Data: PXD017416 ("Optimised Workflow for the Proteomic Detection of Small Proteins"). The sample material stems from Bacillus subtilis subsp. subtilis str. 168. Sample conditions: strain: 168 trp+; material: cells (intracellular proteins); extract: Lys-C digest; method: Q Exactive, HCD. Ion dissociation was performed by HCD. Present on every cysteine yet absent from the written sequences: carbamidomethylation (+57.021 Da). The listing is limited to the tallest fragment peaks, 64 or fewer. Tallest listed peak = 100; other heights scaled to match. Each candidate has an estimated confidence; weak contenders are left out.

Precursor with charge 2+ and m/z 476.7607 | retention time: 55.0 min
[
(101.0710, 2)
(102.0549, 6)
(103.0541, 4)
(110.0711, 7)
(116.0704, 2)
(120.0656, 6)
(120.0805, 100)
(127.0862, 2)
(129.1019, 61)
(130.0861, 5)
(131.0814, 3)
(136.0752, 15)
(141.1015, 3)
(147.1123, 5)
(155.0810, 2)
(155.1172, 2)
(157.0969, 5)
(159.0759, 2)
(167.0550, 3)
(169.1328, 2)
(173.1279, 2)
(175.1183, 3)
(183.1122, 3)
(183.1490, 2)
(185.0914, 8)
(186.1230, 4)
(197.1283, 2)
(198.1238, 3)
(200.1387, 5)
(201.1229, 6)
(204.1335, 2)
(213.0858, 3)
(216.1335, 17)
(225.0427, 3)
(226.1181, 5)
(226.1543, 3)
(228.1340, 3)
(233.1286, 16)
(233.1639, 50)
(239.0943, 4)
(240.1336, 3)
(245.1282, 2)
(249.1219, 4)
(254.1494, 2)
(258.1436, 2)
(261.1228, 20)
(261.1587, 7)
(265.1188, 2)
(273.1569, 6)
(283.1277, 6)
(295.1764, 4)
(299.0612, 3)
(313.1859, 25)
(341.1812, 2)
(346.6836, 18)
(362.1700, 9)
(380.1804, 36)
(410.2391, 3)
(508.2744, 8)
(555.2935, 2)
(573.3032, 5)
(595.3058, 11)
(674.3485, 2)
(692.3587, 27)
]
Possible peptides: {"IFPSKPYT": "very strong"}
Calculated mass: 951.5066 Da; Explained intensity: 70%; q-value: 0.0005; Protein's organism: Bacillus subtilis; Cleavage: one end was not made by the enzyme
Identified fragments: y1 at 120.0656, y2 at 283.1277, y3 at 380.1804, y4 at 508.2744, y5 at 595.3058, y6 at 692.3587, y6^2+ at 346.6836, b2 at 261.1587, y1-H2O at 102.0549, y2-H2O at 265.1188, y3-H2O at 362.1700, y6-H2O at 674.3485, a2 at 233.1639, int. PS-CO at 157.0969, int. PS at 185.0914, int. SK-H2O at 198.1238, int. SK at 216.1335, int. KP at 226.1543, int. PY-CO at 233.1286, int. FP at 245.1282, int. PY at 261.1228, int. PSK-H2O at 295.1764, int. PSK at 313.1859, int. PSKP at 410.2391, int. PSKPY at 573.3032, immonium F at 120.0805, immonium Y at 136.0752